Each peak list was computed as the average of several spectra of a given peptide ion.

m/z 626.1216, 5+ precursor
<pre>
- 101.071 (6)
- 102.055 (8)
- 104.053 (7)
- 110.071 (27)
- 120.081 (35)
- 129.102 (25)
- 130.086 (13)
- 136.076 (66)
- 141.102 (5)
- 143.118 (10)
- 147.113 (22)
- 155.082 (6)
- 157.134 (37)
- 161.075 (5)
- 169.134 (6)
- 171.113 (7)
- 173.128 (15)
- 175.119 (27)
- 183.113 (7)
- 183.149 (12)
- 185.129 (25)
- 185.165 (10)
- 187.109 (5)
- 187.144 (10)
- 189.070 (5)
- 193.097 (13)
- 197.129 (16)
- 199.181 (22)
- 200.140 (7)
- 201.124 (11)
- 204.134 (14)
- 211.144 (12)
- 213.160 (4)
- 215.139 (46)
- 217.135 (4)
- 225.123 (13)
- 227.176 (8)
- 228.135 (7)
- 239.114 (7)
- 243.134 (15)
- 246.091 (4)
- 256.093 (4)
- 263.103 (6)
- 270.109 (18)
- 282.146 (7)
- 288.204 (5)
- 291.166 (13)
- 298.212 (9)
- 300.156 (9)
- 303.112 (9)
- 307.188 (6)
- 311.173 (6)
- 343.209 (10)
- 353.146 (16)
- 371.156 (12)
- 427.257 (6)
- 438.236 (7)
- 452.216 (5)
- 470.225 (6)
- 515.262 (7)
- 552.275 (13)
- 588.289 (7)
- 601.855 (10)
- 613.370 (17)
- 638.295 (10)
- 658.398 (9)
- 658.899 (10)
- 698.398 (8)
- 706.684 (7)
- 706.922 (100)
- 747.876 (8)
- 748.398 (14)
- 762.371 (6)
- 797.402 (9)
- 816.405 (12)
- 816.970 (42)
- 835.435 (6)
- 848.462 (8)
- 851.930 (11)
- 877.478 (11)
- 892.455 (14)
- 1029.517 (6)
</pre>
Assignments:
147.11  y1 +K
204.13  y2 +G
291.17  y3 +S
438.24  y4 +F
552.28  y5 +N
748.40  y7 +PV
835.44  y8 +S
892.46  y9 +G
1029.52  y10 +H
515.26  y10++
747.88  y15++
816.41  y16++ +H
851.93  y17++ +A
706.68  y21+++
185.13  b2 +AL
298.21  b3 +L
427.26  b4 +E
797.40  b8
129.10  y1-H2O
130.09  y1-NH3
187.11  y2-NH3
157.13  a2
270.11  internal PGD
303.11  internal GMN
311.17  internal PVN
371.16  internal PGDT
470.23  internal PGDTV
102.06  E immonium
104.05  M immonium
110.07  H immonium
120.08  F immonium
Top candidate: ALLEPGDTVLGMNLAHGGHLTHGSPVNFSGK (confidence 0.99)
Modified residues: none; Calculated monoisotopic mass: 3125.5717 Da; Intensity explained: 37%; Cleavages seen: 17 of 30; Protein's organism: Escherichia coli; Order taken from the database: A1-L2, P5-T8, V9-L10, G11-L14, G17-T21, P25-V26

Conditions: Sampled organism(s): Escherichia coli. Fragmentation technique: HCD.